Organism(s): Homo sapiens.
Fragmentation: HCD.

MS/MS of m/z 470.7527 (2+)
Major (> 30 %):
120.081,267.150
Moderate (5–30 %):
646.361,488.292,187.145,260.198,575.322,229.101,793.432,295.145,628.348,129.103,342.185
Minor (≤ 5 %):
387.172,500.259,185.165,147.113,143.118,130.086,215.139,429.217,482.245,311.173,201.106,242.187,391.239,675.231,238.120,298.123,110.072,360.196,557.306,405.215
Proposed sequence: FFASPMLK
Match probability: 99%
Other possibilities: none
PTMs: none
Theoretical neutral mass: 939.4888 Da
Organism: Homo sapiens
Measured neutral mass: 939.491 Da
Order not fixed by the main ion series: none
Interpreted peaks:
m/z 120.081: immonium F
m/z 267.150: a2
m/z 646.361: y6
m/z 488.292: y4
m/z 260.198: y2
m/z 575.322: y5
m/z 229.101: PM internal
m/z 793.432: y7
m/z 295.145: b2
m/z 628.348: y6-18
m/z 129.103: y1-18
m/z 342.185: PML internal
m/z 387.172: ASPM internal
m/z 147.113: y1
m/z 130.086: y1-17
m/z 429.217: SPML internal
m/z 201.106: PM-28 internal
m/z 242.187: y2-18
m/z 391.239: y3